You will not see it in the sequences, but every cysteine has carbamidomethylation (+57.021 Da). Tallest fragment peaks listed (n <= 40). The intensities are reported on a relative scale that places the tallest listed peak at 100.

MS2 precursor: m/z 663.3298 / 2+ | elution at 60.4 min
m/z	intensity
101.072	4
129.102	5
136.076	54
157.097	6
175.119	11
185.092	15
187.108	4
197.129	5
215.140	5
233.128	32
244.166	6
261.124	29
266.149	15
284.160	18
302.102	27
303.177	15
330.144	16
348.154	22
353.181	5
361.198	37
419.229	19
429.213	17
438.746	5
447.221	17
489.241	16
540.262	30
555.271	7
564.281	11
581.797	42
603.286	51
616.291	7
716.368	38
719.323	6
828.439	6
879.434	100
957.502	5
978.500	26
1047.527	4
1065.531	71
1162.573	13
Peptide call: YPSVYLNGEGAR
Posterior probability: 0.99
Alternative assignments: none found
Molecular formula: C59H88N16O19
Calculated monoisotopic mass: 1324.6412 Da
Share of listed intensity explained: 79%
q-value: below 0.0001
Protein: Fe-S cluster assembly protein SufB (BSQ49_06965, A0A3Q8C9R6)
Residues: 301-312
Organism: Liquorilactobacillus hordei
Neutral mass: 1324.645 Da
Order taken from the database: G8-E9, G10-A11
Marked peaks:
101.072	4	unknown
129.102	5	unknown
136.076	54	Imm-Y
157.097	6	int. PS-CO
175.119	11	y1
185.092	15	int. PS
187.108	4	int. SV
197.129	5	unknown
215.140	5	unknown
233.128	32	a2
244.166	6	unknown
261.124	29	b2
266.149	15	int. PSV-H2O
284.160	18	int. PSV
302.102	27	unknown
303.177	15	y3
330.144	16	b3-H2O
348.154	22	b3
353.181	5	unknown
361.198	37	unknown
419.229	19	a4
429.213	17	b4-H2O
438.746	5	unknown
447.221	17	b4
489.241	16	y5
540.262	30	unknown
555.271	7	unknown
564.281	11	unknown
581.797	42	y11²⁺
603.286	51	y6
616.291	7	unknown
716.368	38	y7
719.323	6	unknown
828.439	6	unknown
879.434	100	y8
957.502	5	unknown
978.500	26	y9
1047.527	4	y10-H2O
1065.531	71	y10
1162.573	13	y11

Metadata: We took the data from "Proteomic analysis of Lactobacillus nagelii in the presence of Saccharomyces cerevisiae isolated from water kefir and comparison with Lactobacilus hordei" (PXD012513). Sample conditions: organism: Liquorilactobacillus hordei; strain: TMW 1.1822; material: whole culture cells; treatment: none (single culture); time: 10 hour; medium: water kefir medium. Digest: trypsin. How were the spectra acquired? On Q Exactive HF, using HCD.